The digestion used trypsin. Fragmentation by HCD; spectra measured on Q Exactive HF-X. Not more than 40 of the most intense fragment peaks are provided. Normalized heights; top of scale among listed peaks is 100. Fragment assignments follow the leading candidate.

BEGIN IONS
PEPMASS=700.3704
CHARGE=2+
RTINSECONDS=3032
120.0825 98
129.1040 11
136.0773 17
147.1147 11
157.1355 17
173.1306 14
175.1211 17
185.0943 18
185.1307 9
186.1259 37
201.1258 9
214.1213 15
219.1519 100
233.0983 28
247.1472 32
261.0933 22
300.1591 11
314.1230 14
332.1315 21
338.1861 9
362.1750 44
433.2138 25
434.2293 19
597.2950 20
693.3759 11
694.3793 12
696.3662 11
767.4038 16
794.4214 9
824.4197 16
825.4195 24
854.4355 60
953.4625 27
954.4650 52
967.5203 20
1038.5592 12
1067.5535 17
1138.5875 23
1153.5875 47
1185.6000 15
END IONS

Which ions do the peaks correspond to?
147.1147 y(1)+ +K | 434.2293 y(4)+ +TAD | 597.2950 y(5)+ +Y | 696.3662 y(6)+ +V | 767.4038 y(7)+ +A | 854.4355 y(8)+ +S | 967.5203 y(9)+ +I | 1038.5592 y(10)+ +A | 1153.5875 y(11)+ +D | 247.1472 b(2)+ +FV | 362.1750 b(3)+ +D | 433.2138 b(4)+ +A | 1067.5535 b(10)+ | 1138.5875 b(11)+ +A | 129.1040 y(1)-H2O+ | 219.1519 a(2)+ | 157.1355 AI-CO internal | 173.1306 IS-CO internal | 185.1307 AI internal | 201.1258 IS internal | 300.1591 DAI internal | 120.0825 Imm-F | 136.0773 Imm-Y

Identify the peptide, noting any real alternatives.
FVDAISAVYTADK
Reliability: very strong
Another precursor seems to contribute: EMAIEMQNLYR (2+, m/z 699.34): 175.1211 y(1)+ | 261.0933 b(2)+ | 332.1315 b(3)+ | 338.1861 y(2)+ | 693.3759 y(5)+ | 824.4197 y(6)+ | 953.4625 y(7)+